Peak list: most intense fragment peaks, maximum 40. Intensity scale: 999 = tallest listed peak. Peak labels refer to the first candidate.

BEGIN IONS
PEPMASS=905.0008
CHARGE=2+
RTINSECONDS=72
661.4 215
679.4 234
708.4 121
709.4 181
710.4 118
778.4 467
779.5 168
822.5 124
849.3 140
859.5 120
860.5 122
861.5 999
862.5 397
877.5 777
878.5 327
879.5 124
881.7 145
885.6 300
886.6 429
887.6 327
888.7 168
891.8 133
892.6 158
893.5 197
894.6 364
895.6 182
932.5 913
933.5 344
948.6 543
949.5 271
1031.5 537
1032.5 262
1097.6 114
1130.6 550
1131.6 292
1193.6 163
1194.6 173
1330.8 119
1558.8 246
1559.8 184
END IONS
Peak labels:
- y(7), 861.5
- y(8) +A, 932.5
- y(9) +V, 1031.5
- y(10) +V, 1130.6
- y(12) +SI, 1330.8
- y(14) +LD, 1558.8
- b(6), 679.4
- b(7) +V, 778.4
- b(8) +V, 877.5
- b(9) +A, 948.6
- b(6)-H2O, 661.4
- b(8)-H2O, 859.5
- b(7) isotope, 779.5
- y(7) isotope, 862.5
- b(8) isotope, 878.5
- y(8) isotope, 933.5
- b(9) isotope, 949.5
- y(9) isotope, 1032.5
- y(10) isotope, 1131.6
- y(14) isotope, 1559.8
Potential peptides:
#1 HILDSIVVAPYLQGQR (0.90)
Monoisotopic mass: 1807.9945 Da
Intensity explained: 68%
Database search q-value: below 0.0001

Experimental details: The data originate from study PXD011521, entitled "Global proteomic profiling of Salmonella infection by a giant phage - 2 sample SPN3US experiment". The proteins had been digested by trypsin. For these measurements the instrument was LTQ Orbitrap Velos. Fragment m/z values are accurate only to about 0.5.